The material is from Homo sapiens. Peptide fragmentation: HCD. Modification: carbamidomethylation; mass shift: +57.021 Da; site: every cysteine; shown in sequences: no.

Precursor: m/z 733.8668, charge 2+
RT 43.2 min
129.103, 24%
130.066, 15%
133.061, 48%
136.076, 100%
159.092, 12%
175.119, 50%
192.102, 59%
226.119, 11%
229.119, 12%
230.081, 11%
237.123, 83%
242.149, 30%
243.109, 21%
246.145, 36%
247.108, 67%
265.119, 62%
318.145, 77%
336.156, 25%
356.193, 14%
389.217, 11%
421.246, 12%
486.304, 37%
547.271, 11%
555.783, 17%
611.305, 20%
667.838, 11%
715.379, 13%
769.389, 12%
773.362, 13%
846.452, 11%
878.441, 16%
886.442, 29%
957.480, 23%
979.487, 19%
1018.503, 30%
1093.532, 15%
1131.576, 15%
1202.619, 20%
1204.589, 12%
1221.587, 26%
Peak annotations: 133.061 -> y1 +N; 246.145 -> y2 +L; 1018.503 -> y8; 1131.576 -> y9 +L; 1202.619 -> y10 +A; 265.119 -> b2 +YT; 336.156 -> b3 +A; 878.441 -> b7; 979.487 -> b8 +T; 1093.532 -> b9 +N; 547.271 -> b9(2+); 1221.587 -> b10 +Q; 611.305 -> b10(2+); 667.838 -> b11(2+) +L; 229.119 -> y2-17; 356.193 -> y3-18; 886.442 -> y7-17; 247.108 -> b2-18; 318.145 -> b3-18; 237.123 -> a2; 242.149 -> int(QL); 243.109 -> int(NQ); 136.076 -> immonium Y; 159.092 -> immonium W
Shortlist:
* YTALDKWTNQLN	0.99
Chemical formula: C66H99N17O21
Calculated mass: 1465.7201 Da
Precursor error: -0.7 ppm
Explained intensity: 71%
Protein: COP9 signalosome complex subunit 2 (COPS2, P61201)
Protein positions: 421-432
Organism: Homo sapiens
Measured neutral mass: 1465.719 Da